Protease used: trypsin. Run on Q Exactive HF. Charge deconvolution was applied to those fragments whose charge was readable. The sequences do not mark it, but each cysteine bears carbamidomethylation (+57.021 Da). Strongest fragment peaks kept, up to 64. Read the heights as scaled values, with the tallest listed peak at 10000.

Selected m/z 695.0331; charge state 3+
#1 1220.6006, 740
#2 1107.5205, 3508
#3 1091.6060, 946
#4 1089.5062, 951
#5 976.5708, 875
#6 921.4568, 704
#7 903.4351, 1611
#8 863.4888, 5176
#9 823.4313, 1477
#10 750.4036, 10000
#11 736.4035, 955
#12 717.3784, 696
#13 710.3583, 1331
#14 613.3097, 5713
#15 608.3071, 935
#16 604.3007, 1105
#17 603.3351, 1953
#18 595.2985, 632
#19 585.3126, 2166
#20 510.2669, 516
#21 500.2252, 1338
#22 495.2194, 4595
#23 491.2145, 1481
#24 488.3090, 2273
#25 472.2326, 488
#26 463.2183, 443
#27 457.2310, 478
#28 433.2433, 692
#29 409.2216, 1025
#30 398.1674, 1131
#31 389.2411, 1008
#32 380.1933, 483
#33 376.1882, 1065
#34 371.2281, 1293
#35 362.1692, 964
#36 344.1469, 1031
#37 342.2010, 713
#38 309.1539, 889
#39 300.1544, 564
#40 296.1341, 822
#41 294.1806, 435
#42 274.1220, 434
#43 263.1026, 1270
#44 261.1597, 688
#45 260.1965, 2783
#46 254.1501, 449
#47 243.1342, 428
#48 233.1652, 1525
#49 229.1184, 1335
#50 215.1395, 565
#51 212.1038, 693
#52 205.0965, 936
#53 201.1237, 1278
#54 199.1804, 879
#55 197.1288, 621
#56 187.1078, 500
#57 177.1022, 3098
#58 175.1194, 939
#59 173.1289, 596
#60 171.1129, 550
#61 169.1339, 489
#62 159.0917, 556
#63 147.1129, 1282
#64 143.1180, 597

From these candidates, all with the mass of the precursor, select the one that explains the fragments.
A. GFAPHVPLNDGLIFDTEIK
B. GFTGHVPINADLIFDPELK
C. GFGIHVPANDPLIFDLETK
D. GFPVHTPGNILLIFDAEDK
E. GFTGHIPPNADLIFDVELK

GFTGHIPPNADLIFDVELK, listed as E.

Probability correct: 0.99
Annotated peaks: 147.1129 is y(1), 177.1022 is a(2), 201.1237 is internal-DL-28, 205.0965 is b(2), 212.1038 is internal-PN, 215.1395 is internal-EL-28, 229.1184 is internal-DL, 233.1652 is internal-IF-28, 243.1342 is internal-EL, 260.1965 is y(2), 261.1597 is internal-IF, 263.1026 is internal-FD, 296.1341 is internal-TGH, 300.1544 is internal-ADL, 309.1539 is internal-PPN, 342.2010 is internal-DLI, 344.1469 is internal-DVE, 362.1692 is internal-FDV, 371.2281 is y(3)-18, 376.1882 is internal-IFD, 380.1933 is internal-PPNA, 389.2411 is y(3), 398.1674 is internal-PNAD, 409.2216 is internal-TGHI, 457.2310 is internal-DVEL, 472.2326 is a(5), 488.3090 is y(4), 491.2145 is internal-FDVE, 495.2194 is internal-PPNAD, 500.2252 is b(5), 585.3126 is a(6), 595.2985 is b(6)-18, 603.3351 is y(5), 608.3071 is internal-PPNADL, 613.3097 is b(6), 710.3583 is b(7), 750.4036 is y(6), 863.4888 is y(7), 921.4568 is b(9), 976.5708 is y(8), 1089.5062 is b(11)-18, 1091.6060 is y(9), 1107.5205 is b(11), 1220.6006 is b(12)